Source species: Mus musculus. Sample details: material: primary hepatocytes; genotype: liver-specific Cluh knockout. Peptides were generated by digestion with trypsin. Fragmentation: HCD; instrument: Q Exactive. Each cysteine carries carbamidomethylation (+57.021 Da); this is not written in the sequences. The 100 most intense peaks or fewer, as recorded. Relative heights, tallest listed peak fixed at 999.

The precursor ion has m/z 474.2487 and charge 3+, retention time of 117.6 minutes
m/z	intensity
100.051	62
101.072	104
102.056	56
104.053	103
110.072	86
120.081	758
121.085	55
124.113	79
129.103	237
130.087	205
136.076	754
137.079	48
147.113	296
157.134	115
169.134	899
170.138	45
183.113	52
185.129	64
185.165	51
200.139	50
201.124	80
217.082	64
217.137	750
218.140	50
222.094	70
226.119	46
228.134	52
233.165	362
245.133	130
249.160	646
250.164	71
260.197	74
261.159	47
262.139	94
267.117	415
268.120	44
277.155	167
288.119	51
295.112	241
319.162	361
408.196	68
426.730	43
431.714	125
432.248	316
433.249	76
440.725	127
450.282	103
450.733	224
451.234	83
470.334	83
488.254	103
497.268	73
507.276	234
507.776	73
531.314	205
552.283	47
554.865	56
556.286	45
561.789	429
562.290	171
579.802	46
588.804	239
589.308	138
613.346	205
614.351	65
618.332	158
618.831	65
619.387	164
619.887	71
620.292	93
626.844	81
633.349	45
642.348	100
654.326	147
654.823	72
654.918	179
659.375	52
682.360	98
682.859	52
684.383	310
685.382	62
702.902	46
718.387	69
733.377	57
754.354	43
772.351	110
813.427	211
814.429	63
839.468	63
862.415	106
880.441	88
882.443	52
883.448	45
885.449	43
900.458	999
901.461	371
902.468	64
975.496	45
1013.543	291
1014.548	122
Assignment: IMYLSEAYFRK
Certainty: 0.99
Elemental formula: C67H101N15O17S
Calculated mass: 1419.7221 Da
Mass error: +1.6 ppm
Cleavages seen: 9 of 10
Protein: Sulfide:quinone oxidoreductase, mitochondrial (Sqor, Q9R112)
Protein positions: 208-218
Measured neutral mass: 1419.724 Da
Peaks accounted for: 900.458 is y7 | 120.081 is F immonium | 136.076 is Y immonium | 217.137 is a2 | 249.160 is internal YL-CO | 267.117 is internal MY-CO | 901.461 is y7 M+1 | 684.383 is y5 | 147.113 is y1 | 1013.543 is y8 | 295.112 is internal MY | 588.804 is y9 2+ | 129.103 is y1-H2O | 507.276 is y8 2+ | 450.733 is y7 2+ | 813.427 is y6 | 613.346 is y4 | 130.087 is y1-NH3 | 277.155 is internal YL | 654.326 is y10 2+ | 589.308 is y9 2+ M+1 | 245.133 is b2 | 1014.548 is y8 M+1 | 104.053 is M immonium | 450.282 is y3 | 451.234 is y7 2+ M+1 | 201.124 is internal LS | 507.776 is y8 2+ M+1 | 654.823 is y10 2+ M+1 | 250.164 is internal YL-CO M+1 | 408.196 is b3 | 614.351 is y4 M+1 | 217.082 is internal SE | 902.468 is y7 M+2 | 814.429 is y6 M+1 | 685.382 is y5 M+1 | 102.056 is E immonium | 121.085 is F immonium M+1 | 882.443 is y7-H2O | 183.113 is internal LS-H2O | 288.119 is internal SEA | 218.140 is a2 M+1 | 137.079 is Y immonium M+1 | 579.802 is y9-H2O 2+ | 883.448 is y7-H2O M+1 | 268.120 is internal MY-CO M+1
Looks chimeric with: FIDNPRHIEIQVLGDK (4+, m/z 474.26): 261.159 is b2 | 262.139 is y2 | 319.162 is y3 | 432.248 is y4 | 531.314 is y5 | 659.375 is y6 | 880.441 is b7